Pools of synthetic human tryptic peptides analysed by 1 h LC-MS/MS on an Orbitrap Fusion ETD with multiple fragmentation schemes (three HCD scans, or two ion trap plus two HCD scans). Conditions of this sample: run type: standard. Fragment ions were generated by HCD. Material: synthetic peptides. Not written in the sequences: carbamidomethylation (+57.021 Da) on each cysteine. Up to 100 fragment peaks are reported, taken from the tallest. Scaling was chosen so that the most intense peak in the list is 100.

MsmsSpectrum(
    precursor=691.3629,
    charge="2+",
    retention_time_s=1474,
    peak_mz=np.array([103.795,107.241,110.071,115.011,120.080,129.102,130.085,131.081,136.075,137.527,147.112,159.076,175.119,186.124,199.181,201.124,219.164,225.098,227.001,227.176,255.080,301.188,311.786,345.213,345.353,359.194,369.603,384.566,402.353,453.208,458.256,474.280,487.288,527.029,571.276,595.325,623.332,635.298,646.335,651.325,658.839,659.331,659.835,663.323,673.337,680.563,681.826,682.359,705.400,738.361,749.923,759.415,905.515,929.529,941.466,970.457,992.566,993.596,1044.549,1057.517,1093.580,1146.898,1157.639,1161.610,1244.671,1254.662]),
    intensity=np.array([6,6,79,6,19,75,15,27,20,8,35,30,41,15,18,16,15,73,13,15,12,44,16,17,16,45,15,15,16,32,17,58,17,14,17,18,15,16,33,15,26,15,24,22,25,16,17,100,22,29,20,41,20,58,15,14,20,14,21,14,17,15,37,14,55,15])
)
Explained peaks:
  175.119 y1 +R
  474.280 y4 +KGN
  646.335 y6 +GD
  759.415 y7 +L
  929.529 y9 +GI
  1044.549 y10 +D
  1157.639 y11 +I
  1244.671 y12 +S
  225.098 b2 +HS
  453.208 b4 +ID
  1093.580 b11
  682.359 prec-H2O++
  110.071 H immonium
Best hit: HSIDGILGDKGNR
Confidence: 0.99
Modified residues: none | Formula: C57H96N20O20 | Explained intensity: 39% | Bond coverage: 9 of 12 | Stretches of unproven order: G5-I6, G8-D9, K10-G11